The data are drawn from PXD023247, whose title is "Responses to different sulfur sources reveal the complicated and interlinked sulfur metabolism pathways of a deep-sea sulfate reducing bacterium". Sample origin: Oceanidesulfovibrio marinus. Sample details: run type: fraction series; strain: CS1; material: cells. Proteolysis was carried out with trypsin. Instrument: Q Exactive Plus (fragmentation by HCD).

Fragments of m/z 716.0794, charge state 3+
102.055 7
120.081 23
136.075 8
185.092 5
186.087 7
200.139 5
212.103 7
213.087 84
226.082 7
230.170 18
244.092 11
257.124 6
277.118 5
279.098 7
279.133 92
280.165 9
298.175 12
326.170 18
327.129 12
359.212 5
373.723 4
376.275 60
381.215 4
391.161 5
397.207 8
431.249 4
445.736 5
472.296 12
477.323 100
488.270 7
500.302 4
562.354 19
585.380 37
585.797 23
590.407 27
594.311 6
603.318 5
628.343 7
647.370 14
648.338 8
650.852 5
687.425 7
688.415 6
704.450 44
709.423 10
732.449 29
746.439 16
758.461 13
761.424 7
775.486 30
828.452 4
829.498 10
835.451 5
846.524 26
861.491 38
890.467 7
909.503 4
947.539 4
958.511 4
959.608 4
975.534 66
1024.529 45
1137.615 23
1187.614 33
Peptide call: [TMT6plex]-ELLFENPDIAANLTK[TMT6plex] (99%)
Modified residues: a TMT 6/10/11-plex tag on the N-terminus and a TMT 6/10/11-plex tag on K15 | Molecular formula: C92[13C]8H162N20[15N]2O29 | Mass error: +3.6 ppm | Bonds covered: 13 of 14 | Residues the ladder does not order: P7-D8
Annotated peaks: immonium E (102.06), immonium F (120.08), int PD-28 (185.09), int AN (186.09), int NP (212.10), int PD (213.09), int EN-18 (226.08), cleaved tag (230.17), int EN (244.09), int AAN (257.12), int FE (277.12), int PDI (326.17), int NPD (327.13), b1 (359.21), y1 (376.28), int FEN (391.16), int PDIA (397.21), b2 (472.30), y2 (477.32), b3 (585.38), y3 (590.41), y4-17 (687.43), y4 (704.45), b4 (732.45), y5-17 (758.46), y5 (775.49), y6-17 (829.50), y6 (846.52), b5 (861.49), a6 (947.54), b6-17 (958.51), y7 (959.61), b6 (975.53), b8 (1187.61)
Likely co-fragmented peptide: [TMT6plex]-VMGMLESC[Carbamidomethyl]SSQFWK[TMT6plex]/3 at m/z 716.70, with y2 (562.35), b4 (648.34), y3 (709.42), b5 (761.42), b6 (890.47)